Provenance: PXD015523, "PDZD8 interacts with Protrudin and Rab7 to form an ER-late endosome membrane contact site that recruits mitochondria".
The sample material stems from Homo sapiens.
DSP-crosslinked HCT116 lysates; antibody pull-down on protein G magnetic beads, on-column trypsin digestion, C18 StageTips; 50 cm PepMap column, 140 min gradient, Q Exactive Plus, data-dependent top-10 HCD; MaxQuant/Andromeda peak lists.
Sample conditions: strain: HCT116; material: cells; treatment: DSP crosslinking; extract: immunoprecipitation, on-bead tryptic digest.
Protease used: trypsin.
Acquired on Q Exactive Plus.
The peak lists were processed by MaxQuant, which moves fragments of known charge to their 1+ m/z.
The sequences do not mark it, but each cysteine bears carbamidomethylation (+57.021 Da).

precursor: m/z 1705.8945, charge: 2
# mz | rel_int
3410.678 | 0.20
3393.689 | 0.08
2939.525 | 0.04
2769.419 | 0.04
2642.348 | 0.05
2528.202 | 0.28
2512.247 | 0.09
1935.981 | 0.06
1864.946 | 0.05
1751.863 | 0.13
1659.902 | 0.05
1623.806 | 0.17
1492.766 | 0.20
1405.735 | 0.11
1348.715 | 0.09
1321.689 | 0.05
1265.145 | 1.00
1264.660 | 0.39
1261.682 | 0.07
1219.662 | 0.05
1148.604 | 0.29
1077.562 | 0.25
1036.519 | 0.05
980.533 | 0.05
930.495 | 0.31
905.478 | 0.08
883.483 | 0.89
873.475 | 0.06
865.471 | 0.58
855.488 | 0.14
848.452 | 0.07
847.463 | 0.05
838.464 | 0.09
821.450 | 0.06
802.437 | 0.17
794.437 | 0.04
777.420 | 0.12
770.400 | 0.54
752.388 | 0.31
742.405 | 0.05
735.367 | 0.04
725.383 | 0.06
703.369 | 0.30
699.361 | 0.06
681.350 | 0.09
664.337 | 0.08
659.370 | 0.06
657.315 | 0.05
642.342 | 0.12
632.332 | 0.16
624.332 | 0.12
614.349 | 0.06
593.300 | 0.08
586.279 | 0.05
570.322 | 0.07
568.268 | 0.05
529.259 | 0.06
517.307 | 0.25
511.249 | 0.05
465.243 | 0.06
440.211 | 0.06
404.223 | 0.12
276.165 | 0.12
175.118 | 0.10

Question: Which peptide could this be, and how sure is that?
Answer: LAEGTGLQIPPAAQQALQMSGSLAFGAVADLQTR
Conf.: confident

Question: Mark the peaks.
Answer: y1 (175.118) | y2 (276.165) | y3 (404.223) | internal PPAAQ (465.243) | b6-18 (511.249) | y4 (517.307) | b6 (529.259) | internal PPAAQQ (593.300) | a7 (614.349) | b7-18 (624.332) | y5 (632.332) | b7 (642.342) | y6 (703.369) | a8 (742.405) | b8-18 (752.388) | b8 (770.400) | y7 (802.437) | a9 (855.488) | b9-18 (865.471) | y8 (873.475) | b9 (883.483) | y9 (930.495) | b10 (980.533) | y10 (1077.562) | y11 (1148.604) | b13 (1219.662) | y12 (1261.682) | y13 (1348.715) | y14 (1405.735) | y15 (1492.766) | y16 (1623.806) | b17 (1659.902) | y17 (1751.863) | y18 (1864.946) | y19 (1935.981) | y27 (2769.419) | y29 (2939.525)

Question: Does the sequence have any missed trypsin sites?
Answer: No, none.

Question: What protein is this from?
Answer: Isoform 2 of RNA-binding protein 39 (RBM39, Q14498-2), residues 363 to 396.

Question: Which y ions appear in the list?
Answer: y1, y2, y3, y4, y5, y6, y7, y8, y9, y10, y11, y12, y13, y14, y15, y16, y17, y18, y19, y27 and y29.